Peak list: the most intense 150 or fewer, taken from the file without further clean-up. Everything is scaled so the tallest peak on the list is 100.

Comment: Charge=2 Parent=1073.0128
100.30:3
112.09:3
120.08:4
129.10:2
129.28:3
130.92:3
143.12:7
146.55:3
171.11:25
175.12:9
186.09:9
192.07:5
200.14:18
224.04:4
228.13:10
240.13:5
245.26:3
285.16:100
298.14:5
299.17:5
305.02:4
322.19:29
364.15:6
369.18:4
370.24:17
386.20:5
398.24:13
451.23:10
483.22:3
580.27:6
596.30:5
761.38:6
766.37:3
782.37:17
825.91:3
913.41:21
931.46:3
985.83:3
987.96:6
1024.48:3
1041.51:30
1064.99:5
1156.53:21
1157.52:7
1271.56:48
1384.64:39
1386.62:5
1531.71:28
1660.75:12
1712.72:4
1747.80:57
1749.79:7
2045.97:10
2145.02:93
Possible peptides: {"VANISEFLDDKMTTEEFR": "confident"}
Mods: none
Formula: C93H145N23O33S
Calculated monoisotopic mass: 2144.0096 Da
Protein: Lipoate-protein ligase LplJ (lplJ, O07608)
Location: 182-199
Precursor neutral mass: 2144.011 Da
Labelled peaks:
R-NH3 immonium: 112.09
F immonium: 120.08
a2+: 143.12
b2+: 171.11
y1+: 175.12
int(AN): 186.09
int(NI-CO): 200.14
int(NI): 228.13
b3+: 285.16
int(ANI): 299.17
y2+: 322.19
int(SEF): 364.15
a4+: 370.24
int(ANIS): 386.20
b4+: 398.24
y3+: 451.23
y4+: 580.27
b6-H2O+: 596.30
b7+: 761.38
y12++: 766.37
y6+: 782.37
y7+: 913.41
y16++: 987.96
y8-NH3+: 1024.48
y8+: 1041.51
y9+: 1156.53
y10+: 1271.56
y11+: 1384.64
y12+: 1531.71
y13+: 1660.75
y14+: 1747.80
y17+: 2045.97
precursor+: 2145.02

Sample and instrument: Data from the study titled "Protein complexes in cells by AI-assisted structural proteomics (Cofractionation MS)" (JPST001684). Taxon: Bacillus subtilis subsp. subtilis str. 168. Recorded for this sample: strain: 168. Proteolysis was carried out with trypsin. These spectra were measured on Q Exactive.